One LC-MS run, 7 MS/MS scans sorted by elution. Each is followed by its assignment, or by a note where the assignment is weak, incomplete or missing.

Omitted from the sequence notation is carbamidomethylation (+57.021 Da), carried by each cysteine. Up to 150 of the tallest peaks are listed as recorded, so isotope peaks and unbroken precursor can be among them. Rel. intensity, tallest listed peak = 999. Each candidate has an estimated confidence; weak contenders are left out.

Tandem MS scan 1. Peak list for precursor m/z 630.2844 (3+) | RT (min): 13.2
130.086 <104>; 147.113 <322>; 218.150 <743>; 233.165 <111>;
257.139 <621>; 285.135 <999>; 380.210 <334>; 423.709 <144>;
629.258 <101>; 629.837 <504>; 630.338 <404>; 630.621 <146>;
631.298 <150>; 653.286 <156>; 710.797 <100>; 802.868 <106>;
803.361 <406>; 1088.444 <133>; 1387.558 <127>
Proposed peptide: HFLADGGTEN[+0.9840]GRDQGDAK (prob. 0.80)
Neutral mass: 1887.831 Da
Assignments: 147.113 is y1 | 218.150 is y2 | 423.709 is y8^2 | 653.286 is y13^2 | 710.797 is y14^2 | 802.868 is y16^2 | 285.135 is b2 | 130.086 is y1-NH3 | 380.210 is b3-H2O | 257.139 is a2

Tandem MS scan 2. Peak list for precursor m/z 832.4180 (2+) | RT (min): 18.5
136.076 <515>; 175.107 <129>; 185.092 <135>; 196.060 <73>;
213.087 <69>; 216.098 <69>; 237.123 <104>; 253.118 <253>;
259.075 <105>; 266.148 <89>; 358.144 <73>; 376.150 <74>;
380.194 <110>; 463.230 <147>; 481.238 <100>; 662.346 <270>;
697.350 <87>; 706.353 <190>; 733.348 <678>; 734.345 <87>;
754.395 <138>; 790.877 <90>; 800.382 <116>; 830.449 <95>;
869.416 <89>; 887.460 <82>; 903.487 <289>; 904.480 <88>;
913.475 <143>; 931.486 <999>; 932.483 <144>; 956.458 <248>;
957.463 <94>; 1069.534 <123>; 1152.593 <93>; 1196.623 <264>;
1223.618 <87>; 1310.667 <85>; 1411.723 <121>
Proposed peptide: TTTTTRPATPPANTYA (prob. 0.90)
Mods: none | Precursor error: +0.1 ppm | Explained intensity: 72% | Bonds covered: 6 of 15 | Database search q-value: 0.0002 | Neutral mass: 1662.821 Da
Assignments: 253.118 is y2 | 733.348 is y7 | 662.346 is b6 | 830.449 is b8 | 931.486 is b9 | 1196.623 is b12 | 1310.667 is b13 | 1411.723 is b14 | 706.353 is b14^2 | 185.092 is b2-H2O | 913.475 is b9-H2O | 697.350 is b14-H2O^2 | 175.107 is a2 | 903.487 is a9 | 216.098 is int(NT) | 266.148 is int(PPA) | 380.194 is int(PPAN) | 481.238 is int(PPANT) | 136.076 is Imm-Y | 734.345 is y7 M+1 | 932.483 is b9 M+1

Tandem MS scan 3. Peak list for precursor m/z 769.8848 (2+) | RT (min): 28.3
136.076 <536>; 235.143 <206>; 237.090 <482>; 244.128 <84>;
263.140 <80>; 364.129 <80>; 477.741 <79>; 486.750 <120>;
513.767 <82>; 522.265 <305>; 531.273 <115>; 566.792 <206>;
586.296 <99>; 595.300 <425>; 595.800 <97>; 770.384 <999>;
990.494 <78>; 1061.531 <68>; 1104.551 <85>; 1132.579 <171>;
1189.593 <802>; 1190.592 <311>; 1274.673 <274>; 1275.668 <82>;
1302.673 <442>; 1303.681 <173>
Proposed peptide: YVGRPASASTAAGLMS (prob. 0.90)
Mods: none | Precursor error: -0.5 ppm | Explained intensity: 74% | Bonds covered: 6 of 15 | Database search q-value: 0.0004 | Neutral mass: 1537.755 Da
Assignments: 237.090 is y2 | 263.140 is b2 | 990.494 is b10 | 1061.531 is b11 | 531.273 is b11^2 | 1132.579 is b12 | 566.792 is b12^2 | 1189.593 is b13 | 595.300 is b13^2 | 1302.673 is b14 | 486.750 is b10-H2O^2 | 522.265 is b11-H2O^2 | 586.296 is b13-H2O^2 | 235.143 is a2 | 244.128 is int(TAA) | 136.076 is Imm-Y | 595.800 is b13^2 M+1 | 1190.592 is b13 M+1 | 1303.681 is b14 M+1

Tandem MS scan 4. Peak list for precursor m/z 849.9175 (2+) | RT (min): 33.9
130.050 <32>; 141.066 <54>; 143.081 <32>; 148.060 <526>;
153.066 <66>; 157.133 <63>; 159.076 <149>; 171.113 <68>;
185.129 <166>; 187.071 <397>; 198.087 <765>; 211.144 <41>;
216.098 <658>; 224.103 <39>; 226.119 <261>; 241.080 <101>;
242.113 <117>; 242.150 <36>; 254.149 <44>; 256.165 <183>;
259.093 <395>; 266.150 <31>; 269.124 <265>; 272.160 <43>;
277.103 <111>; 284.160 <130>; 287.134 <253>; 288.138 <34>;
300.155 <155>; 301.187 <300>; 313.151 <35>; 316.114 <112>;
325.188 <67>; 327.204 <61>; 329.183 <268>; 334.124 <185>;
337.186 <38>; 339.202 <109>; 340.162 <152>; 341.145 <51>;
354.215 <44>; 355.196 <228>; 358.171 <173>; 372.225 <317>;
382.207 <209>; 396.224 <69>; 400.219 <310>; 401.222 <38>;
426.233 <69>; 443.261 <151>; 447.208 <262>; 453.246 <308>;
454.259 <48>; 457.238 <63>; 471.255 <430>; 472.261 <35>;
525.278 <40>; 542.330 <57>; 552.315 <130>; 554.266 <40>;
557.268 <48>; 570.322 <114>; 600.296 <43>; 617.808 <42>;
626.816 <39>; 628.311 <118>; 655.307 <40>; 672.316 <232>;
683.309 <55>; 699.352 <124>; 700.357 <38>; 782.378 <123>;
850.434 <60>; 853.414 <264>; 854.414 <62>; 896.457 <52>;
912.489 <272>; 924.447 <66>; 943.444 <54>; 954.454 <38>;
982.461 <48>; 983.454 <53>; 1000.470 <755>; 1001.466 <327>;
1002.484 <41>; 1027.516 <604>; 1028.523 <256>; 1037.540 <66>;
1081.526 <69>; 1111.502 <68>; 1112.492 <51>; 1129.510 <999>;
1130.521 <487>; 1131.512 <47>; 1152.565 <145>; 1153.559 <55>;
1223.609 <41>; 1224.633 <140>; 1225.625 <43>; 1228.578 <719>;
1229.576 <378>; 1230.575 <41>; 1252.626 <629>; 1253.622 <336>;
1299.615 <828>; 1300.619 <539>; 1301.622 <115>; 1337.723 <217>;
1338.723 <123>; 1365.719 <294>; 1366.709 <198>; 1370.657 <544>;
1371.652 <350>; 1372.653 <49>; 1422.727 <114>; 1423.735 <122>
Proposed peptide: GSALAAVEGRDPQIGEE (prob. 0.99)
Mods: none | Precursor error: -0.9 ppm | Explained intensity: 81% | Bonds covered: 13 of 16 | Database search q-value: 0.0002 | Neutral mass: 1697.820 Da
Assignments: 148.060 is y1 | 277.103 is y2 | 334.124 is y3 | 447.208 is y4 | 672.316 is y6 | 943.444 is y8 | 1000.470 is y9 | 1129.510 is y10 | 1228.578 is y11 | 1299.615 is y12 | 1370.657 is y13 | 216.098 is b3 | 329.183 is b4 | 400.219 is b5 | 471.255 is b6 | 570.322 is b7 | 912.489 is b10 | 1027.516 is b11 | 1252.626 is b13 | 626.816 is b13^2 | 1365.719 is b14 | 1422.727 is b15 | 130.050 is y1-H2O | 259.093 is y2-H2O | 316.114 is y3-H2O | 982.461 is y9-H2O | 1111.502 is y10-H2O | 198.087 is b3-H2O | 382.207 is b5-H2O | 453.246 is b6-H2O | 552.315 is b7-H2O | 617.808 is b13-H2O^2 | 301.187 is a4 | 372.225 is a5 | 443.261 is a6 | 542.330 is a7 | 1224.633 is a13 | 1337.723 is a14 | 141.066 is int(SA-H2O) | 143.081 is int(AA) | 157.133 is int(AL-CO) | 159.076 is int(SA) | 171.113 is int(AV) | 185.129 is int(AL) | 187.071 is int(EG) | 226.119 is int(PQ) | 242.150 is int(QI) | 254.149 is int(SAL-H2O) | 256.165 is int(ALA) | 272.160 is int(SAL) | 300.155 is int(AVE) | 327.204 is int(ALAA) | 339.202 is int(PQI) | 341.145 is int(DPQ) | 396.224 is int(PQIG) | 401.222 is b5 M+1 | 472.261 is b6 M+1 | 1001.466 is y9 M+1 | 1028.523 is b11 M+1 | 1130.521 is y10 M+1 | 1229.576 is y11 M+1 | 1230.575 is y11 M+2 | 1253.622 is b13 M+1 | 1300.619 is y12 M+1 | 1301.622 is y12 M+2 | 1338.723 is a14 M+1 | 1371.652 is y13 M+1 | 1372.653 is y13 M+2 | 1423.735 is b15 M+1

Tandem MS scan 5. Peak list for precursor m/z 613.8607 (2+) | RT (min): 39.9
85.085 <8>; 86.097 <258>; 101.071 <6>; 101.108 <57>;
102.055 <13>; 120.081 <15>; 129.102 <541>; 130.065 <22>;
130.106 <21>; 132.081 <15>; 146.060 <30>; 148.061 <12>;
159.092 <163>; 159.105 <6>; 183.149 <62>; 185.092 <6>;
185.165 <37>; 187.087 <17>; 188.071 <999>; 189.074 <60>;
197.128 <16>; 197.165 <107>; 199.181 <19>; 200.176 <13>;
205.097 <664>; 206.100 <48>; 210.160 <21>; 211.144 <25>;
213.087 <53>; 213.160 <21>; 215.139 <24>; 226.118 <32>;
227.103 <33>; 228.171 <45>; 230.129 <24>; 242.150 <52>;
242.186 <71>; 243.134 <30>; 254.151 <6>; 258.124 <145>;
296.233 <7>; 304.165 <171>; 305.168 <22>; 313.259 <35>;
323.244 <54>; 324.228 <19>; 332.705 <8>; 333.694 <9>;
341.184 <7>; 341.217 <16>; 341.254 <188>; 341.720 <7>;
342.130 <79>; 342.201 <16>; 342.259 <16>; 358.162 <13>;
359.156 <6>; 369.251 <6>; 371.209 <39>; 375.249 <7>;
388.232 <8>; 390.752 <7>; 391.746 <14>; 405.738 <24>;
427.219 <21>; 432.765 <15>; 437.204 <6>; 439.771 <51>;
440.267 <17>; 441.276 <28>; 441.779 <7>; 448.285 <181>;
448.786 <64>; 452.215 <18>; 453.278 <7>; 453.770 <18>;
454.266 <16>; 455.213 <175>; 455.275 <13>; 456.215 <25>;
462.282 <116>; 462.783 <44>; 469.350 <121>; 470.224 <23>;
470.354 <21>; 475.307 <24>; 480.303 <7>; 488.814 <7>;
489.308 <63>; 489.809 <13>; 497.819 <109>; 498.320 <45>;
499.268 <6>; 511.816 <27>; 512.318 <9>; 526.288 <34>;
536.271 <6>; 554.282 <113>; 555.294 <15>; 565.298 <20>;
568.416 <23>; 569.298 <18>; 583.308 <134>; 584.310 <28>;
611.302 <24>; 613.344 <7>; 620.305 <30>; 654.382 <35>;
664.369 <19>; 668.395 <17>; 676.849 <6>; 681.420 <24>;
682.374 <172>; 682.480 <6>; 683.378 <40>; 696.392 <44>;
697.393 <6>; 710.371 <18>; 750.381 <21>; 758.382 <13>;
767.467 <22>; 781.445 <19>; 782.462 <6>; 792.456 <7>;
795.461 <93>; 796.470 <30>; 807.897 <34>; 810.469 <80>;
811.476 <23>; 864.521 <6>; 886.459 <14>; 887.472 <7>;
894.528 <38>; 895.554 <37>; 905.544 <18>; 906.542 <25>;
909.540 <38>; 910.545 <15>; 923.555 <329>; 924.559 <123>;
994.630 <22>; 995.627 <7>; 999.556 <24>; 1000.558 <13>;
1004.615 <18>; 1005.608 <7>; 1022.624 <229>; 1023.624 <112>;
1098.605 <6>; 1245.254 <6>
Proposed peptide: KVIKPDELVW (prob. 0.99)
Mods: none | Precursor error: -0.2 ppm | Explained intensity: 46% | Bonds covered: 7 of 9 | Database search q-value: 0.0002 | Neutral mass: 1225.707 Da
Assignments: 205.097 is y1 | 304.165 is y2 | 886.459 is y7 | 999.556 is y8 | 228.171 is b2 | 341.254 is b3 | 469.350 is b4 | 341.217 is b6^2 | 810.469 is b7 | 405.738 is b7^2 | 923.555 is b8 | 462.282 is b8^2 | 1022.624 is b9 | 511.816 is b9^2 | 187.087 is y1-H2O | 210.160 is b2-H2O | 211.144 is b2-NH3 | 323.244 is b3-H2O | 324.228 is b3-NH3 | 332.705 is b6-NH3^2 | 792.456 is b7-H2O | 905.544 is b8-H2O | 453.278 is b8-H2O^2 | 453.770 is b8-NH3^2 | 1004.615 is b9-H2O | 101.108 is a1 | 200.176 is a2 | 313.259 is a3 | 895.554 is a8 | 994.630 is a9 | 341.184 is int(KPD) | 342.130 is int(PDE) | 342.201 is int(ELV) | 358.162 is int(DEL) | 454.266 is int(IKPD) | 455.213 is int(PDEL) | 470.224 is int(KPDE) | 554.282 is int(PDELV) | 86.097 is Imm-L/I | 102.055 is Imm-E | 159.092 is Imm-W | 206.100 is y1 M+1 | 305.168 is y2 M+1 | 341.720 is b6^2 M+1 | 456.215 is int(PDEL) M+1 | 462.783 is b8^2 M+1 | 470.354 is b4 M+1 | 512.318 is b9^2 M+1 | 811.476 is b7 M+1 | 924.559 is b8 M+1 | 995.627 is a9 M+1 | 1000.558 is y8 M+1 | 1023.624 is b9 M+1

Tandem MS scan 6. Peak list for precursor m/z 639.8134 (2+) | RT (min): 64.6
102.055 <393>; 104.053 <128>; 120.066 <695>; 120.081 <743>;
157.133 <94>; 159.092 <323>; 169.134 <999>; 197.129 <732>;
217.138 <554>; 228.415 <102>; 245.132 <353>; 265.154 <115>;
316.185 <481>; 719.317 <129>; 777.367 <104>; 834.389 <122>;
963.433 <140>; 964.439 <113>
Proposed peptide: MIAWFGGAEPVT (prob. 0.90)
Mods: none | Precursor error: +0.6 ppm | Explained intensity: 93% | Bonds covered: 5 of 11 | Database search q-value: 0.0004 | Neutral mass: 1277.612 Da
Assignments: 120.066 is y1 | 316.185 is y3 | 777.367 is y8 | 245.132 is b2 | 834.389 is b8 | 963.433 is b9 | 102.055 is y1-H2O | 217.138 is a2 | 169.134 is int(PV-CO) | 197.129 is int(PV) | 104.053 is Imm-M | 120.081 is Imm-F | 159.092 is Imm-W | 964.439 is b9 M+1

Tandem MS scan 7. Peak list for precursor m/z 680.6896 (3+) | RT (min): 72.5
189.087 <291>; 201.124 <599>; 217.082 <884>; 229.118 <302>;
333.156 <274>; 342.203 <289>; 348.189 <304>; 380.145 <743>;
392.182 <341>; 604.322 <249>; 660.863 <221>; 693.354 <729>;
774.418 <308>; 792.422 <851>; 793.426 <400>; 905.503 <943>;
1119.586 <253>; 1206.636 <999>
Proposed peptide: TDYLDLLSDVLVSDKTSR (prob. 0.90)
Mods: none | Precursor error: +2.3 ppm | Explained intensity: 86% | Bonds covered: 7 of 17 | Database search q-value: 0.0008 | Neutral mass: 2039.047 Da
Assignments: 693.354 is y6 | 792.422 is y7 | 905.503 is y8 | 1206.636 is y11 | 774.418 is y14^2 | 217.082 is b2 | 380.145 is b3 | 189.087 is a2 | 201.124 is int(LS) | 229.118 is int(LD) | 342.203 is int(LDL) | 392.182 is int(DYL) | 793.426 is y7 M+1

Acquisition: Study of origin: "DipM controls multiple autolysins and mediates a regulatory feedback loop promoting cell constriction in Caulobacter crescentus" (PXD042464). This sample is of Caulobacter vibrioides origin. The protease used was trypsin. Peptides were fragmented with HCD and the spectra were recorded on Q Exactive Plus.